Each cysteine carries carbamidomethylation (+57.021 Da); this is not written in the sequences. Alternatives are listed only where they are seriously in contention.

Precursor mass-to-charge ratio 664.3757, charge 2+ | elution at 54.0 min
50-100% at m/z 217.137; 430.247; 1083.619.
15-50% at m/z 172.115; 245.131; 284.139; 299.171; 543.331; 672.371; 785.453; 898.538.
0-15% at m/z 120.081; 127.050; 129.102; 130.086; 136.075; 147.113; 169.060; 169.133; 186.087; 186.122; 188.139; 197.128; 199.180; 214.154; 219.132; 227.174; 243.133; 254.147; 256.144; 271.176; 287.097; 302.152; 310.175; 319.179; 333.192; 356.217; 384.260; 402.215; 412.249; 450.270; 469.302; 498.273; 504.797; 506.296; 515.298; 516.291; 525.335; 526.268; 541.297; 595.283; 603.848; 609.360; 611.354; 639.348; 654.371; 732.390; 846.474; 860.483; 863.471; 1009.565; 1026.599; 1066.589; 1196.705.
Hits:
  MLGQILELPWK [99%]
PTMs: none; Calculated monoisotopic mass: 1326.7370 Da; Share of listed intensity explained: 80%; Bonds covered: 10 of 10; From protein: Fanconi anemia group E protein (FANCE, Q9HB96); Species: Homo sapiens; Neutral mass: 1326.737 Da; Stretches of unproven order: none
Peak assignments:
* 129.102 = y(1)-H2O
* 130.086 = y(1)-NH3
* 147.113 = y(1)
* 186.087 = int(GQ)
* 199.180 = int(IL-CO)
* 217.137 = a(2)
* 227.174 = int(IL)
* 243.133 = int(LE)
* 245.131 = b(2)
* 284.139 = b(3)-H2O
* 299.171 = int(LGQ)
* 302.152 = b(3)
* 333.192 = y(2)
* 356.217 = int(ILE)
* 430.247 = y(3)
* 469.302 = int(ILEL)
* 504.797 = y(8)-H2O²⁺
* 526.268 = b(5)-NH3
* 543.331 = y(4)
* 639.348 = b(6)-NH3
* 672.371 = y(5)
* 785.453 = y(6)
* 898.538 = y(7)
* 1009.565 = y(8)-NH3
* 1026.599 = y(8)
* 1066.589 = y(9)-NH3
* 1083.619 = y(9)
* 1196.705 = y(10)

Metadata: Derived from Homo sapiens. Dissociation method: HCD.